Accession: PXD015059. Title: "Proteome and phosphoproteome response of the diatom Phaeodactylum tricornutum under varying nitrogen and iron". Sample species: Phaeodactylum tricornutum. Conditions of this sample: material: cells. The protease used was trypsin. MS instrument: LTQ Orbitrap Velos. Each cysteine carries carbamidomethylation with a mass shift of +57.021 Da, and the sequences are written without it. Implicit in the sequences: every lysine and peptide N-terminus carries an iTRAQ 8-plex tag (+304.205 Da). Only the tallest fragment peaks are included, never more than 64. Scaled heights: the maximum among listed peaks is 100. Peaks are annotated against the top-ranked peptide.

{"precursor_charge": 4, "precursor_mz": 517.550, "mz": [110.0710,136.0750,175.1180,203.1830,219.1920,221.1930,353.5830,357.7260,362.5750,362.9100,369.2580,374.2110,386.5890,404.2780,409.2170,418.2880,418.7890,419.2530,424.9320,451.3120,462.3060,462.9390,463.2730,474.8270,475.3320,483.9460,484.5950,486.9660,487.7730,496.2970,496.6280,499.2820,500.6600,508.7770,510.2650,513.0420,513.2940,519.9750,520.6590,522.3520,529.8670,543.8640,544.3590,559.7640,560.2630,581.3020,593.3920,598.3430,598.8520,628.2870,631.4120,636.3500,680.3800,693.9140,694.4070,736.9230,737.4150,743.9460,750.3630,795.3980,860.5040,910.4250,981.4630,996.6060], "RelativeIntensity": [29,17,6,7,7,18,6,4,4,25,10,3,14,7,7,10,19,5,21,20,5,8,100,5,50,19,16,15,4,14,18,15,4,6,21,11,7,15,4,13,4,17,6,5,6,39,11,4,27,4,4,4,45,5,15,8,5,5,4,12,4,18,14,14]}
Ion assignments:
| m/z | ion |
|---|---|
| 175.1180 | y1 |
| 409.2170 | y3 |
| 510.2650 | y4 |
| 581.3020 | y5 |
| 680.3800 | y6 |
| 795.3980 | y7 |
| 910.4250 | y8 |
| 981.4630 | y9 |
| 559.7640 | y10²⁺ |
| 369.2580 | b1²⁺ |
| 418.7890 | b2²⁺ |
| 475.3320 | b3²⁺ |
| 543.8640 | b4²⁺ |
| 362.9100 | b4³⁺ |
| 386.5890 | b5³⁺ |
| 424.9320 | b6³⁺ |
| 694.4070 | b7²⁺ |
| 463.2730 | b7³⁺ |
| 743.9460 | b8²⁺ |
| 496.2970 | b8³⁺ |
| 519.9750 | b9³⁺ |
| 513.0420 | precursor-H2O⁴⁺ |
| 513.2940 | precursor-NH3⁴⁺ |
| 110.0710 | immonium H |
| 136.0750 | immonium Y |
| 496.6280 | b8³⁺ 13C |
| 560.2630 | y10²⁺ 13C |
Assignment: KVLHADDVATAYR (0.99)
Modified residues: only the fixed ones
Calculated mass: 2066.1734 Da
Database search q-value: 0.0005
Protein match: biotin carboxylase (PTTT1_LOCUS32699, A0A8J9T785)
Protein positions: 239-251
Species: Phaeodactylum tricornutum
Neutral mass: 2066.171 Da